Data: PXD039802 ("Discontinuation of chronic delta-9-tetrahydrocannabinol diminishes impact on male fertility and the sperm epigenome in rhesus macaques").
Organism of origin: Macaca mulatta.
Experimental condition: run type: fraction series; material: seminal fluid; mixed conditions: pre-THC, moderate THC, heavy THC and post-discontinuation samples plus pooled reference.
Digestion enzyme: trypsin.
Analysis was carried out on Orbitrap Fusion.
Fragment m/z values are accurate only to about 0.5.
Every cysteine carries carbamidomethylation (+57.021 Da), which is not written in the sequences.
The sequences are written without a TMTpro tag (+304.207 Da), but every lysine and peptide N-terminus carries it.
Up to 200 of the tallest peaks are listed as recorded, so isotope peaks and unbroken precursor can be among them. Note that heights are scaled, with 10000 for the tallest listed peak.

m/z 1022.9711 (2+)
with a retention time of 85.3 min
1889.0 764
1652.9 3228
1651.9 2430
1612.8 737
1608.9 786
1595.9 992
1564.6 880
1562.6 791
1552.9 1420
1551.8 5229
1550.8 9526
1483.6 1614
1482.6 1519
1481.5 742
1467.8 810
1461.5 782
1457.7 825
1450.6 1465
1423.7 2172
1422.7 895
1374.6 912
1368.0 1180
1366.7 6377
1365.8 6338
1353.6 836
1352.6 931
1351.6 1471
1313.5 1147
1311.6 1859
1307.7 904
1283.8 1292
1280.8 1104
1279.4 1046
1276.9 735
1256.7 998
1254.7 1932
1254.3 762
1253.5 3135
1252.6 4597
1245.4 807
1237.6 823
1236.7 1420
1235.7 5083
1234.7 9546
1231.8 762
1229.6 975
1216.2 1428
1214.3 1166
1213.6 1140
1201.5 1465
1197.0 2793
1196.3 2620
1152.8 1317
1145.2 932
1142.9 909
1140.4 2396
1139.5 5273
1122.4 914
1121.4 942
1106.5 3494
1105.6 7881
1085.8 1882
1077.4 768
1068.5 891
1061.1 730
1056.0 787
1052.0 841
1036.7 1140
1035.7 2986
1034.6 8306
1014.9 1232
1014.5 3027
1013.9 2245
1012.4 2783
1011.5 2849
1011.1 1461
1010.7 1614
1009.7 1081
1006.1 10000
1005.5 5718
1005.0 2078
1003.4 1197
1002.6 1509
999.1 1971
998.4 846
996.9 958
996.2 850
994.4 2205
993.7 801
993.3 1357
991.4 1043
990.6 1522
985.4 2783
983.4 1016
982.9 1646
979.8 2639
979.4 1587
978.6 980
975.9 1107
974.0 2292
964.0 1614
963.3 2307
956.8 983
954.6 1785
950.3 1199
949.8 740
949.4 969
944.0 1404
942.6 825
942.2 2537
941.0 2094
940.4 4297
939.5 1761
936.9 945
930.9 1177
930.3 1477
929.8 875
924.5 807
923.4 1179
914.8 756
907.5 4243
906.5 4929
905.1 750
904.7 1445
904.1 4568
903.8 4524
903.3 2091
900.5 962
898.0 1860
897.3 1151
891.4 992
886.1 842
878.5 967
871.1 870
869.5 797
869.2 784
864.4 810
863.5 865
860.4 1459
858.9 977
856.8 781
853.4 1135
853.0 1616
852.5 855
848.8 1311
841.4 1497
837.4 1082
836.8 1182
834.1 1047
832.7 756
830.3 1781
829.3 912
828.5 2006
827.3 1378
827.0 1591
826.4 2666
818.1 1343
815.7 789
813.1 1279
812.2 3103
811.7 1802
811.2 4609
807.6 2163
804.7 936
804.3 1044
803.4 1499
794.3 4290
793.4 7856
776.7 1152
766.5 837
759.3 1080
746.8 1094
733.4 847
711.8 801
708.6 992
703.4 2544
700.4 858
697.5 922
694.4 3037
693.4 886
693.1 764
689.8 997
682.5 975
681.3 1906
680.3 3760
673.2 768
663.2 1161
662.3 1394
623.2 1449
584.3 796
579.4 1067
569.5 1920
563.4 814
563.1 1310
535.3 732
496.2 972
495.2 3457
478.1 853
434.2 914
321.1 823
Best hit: EEMVLQAEMGQTCNT - 0.99
PTMs: only the fixed ones; Theoretical neutral mass: 2043.9236 Da; Error: +2.0 ppm; Intensity explained: 38%; Cleavages seen: 11 of 14; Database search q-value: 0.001
Fragment annotation: y4 495.2 | y5 623.2 | y6 680.3 | y7 811.2 | y8 940.4 | y9 1011.5 | y10 1139.5 | y11 1252.6 | y12 1351.6 | y13 1482.6 | b2 563.4 | b3 694.4 | b4 793.4 | b5 906.5 | b6 1034.6 | b7 1105.6 | b8 1234.7 | b9 1365.8 | b10 1422.7 | b11 1550.8 | b12 1651.9 | y6-H2O 662.3 | y9-NH3 994.4 | a2 535.3 | a5 878.5 | p-H2O++ 1013.9 | y4 M+1 496.2 | y6 M+1 681.3 | b4 M+1 794.3 | b6 M+1 1035.7 | b7 M+1 1106.5 | y10 M+1 1140.4 | b8 M+1 1235.7 | y11 M+1 1253.5 | y12 M+1 1352.6 | b9 M+1 1366.7 | y13 M+1 1483.6 | b11 M+1 1551.8